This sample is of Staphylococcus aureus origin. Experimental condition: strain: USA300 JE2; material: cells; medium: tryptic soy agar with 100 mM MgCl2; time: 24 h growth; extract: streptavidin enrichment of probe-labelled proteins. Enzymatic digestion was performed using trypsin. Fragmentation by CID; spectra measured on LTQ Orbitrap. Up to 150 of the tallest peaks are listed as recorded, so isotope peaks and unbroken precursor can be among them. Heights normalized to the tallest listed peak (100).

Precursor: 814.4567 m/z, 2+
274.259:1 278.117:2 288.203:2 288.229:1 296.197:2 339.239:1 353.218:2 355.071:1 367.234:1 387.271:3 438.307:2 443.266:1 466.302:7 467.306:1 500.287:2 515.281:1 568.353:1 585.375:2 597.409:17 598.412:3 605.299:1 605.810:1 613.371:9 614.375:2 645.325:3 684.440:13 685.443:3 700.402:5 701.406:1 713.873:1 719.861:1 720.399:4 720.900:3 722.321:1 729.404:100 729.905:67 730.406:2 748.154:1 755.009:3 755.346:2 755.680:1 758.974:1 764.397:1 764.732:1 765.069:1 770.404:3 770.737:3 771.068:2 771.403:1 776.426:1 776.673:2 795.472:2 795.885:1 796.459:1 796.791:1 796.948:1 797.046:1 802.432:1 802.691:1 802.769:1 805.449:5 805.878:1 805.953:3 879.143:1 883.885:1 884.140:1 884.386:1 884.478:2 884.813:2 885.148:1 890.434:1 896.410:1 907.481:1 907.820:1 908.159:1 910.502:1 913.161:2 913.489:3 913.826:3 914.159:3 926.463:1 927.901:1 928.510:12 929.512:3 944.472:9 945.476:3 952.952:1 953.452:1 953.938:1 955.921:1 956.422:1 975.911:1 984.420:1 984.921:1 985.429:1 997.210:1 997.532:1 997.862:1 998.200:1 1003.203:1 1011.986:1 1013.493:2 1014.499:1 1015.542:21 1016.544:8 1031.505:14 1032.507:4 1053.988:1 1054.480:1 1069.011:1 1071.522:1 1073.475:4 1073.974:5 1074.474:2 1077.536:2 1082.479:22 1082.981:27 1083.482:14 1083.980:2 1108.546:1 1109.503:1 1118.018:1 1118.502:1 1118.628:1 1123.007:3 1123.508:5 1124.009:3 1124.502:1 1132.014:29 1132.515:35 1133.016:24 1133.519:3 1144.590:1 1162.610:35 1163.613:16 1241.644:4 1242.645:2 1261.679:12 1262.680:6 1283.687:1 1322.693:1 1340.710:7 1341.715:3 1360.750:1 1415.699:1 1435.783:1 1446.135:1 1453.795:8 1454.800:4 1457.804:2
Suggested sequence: GIPVVFSDESPIVIR, almost certain
Modified residues: none; Chemical formula: C75H122N18O22; Calculated monoisotopic mass: 1626.8981 Da; Precursor mass error: +0.5 ppm; Explained intensity: 63%; Bond coverage: 11 of 14; Stretches of unproven order: G1-I2, D8-E9, P11-I12
Peaks accounted for: 288.20 (y2); 296.20 (internal PVV); 339.24 (a4); 367.23 (b4); 387.27 (y3); 438.31 (a5); 443.27 (internal PVVF); 466.30 (b5); 467.31 (b5 M+1); 585.38 (a6); 597.41 (y5); 598.41 (y5 M+1); 613.37 (b6); 614.38 (b6 M+1); 645.33 (internal PVVFSD); 684.44 (y6); 685.44 (y6 M+1); 700.40 (b7); 701.41 (b7 M+1); 720.40 (y13-H2O^2); 720.90 (y13-H2O^2 M+1); 729.40 (y13^2); 729.91 (y13^2 M+1); 730.41 (y13^2 M+2); 795.47 (y7-H2O); 796.46 (y7-NH3); 805.45 (prec-H2O^2); 805.95 (prec-H2O^2 M+1); 910.50 (y8-H2O); 926.46 (b9-H2O); 928.51 (y8); 929.51 (y8 M+1); 944.47 (b9); 945.48 (b9 M+1); 997.53 (y9-H2O); 1013.49 (b10-H2O); 1014.50 (b10-H2O M+1); 1015.54 (y9); 1016.54 (y9 M+1); 1031.51 (b10); 1032.51 (b10 M+1); 1144.59 (y10-H2O); 1162.61 (y10); 1163.61 (y10 M+1); 1241.64 (b12); 1242.65 (b12 M+1); 1261.68 (y11); 1262.68 (y11 M+1); 1322.69 (b13-H2O); 1340.71 (b13); 1341.72 (b13 M+1); 1360.75 (y12); 1435.78 (b14-H2O); 1453.80 (b14); 1454.80 (b14 M+1); 1457.80 (y13)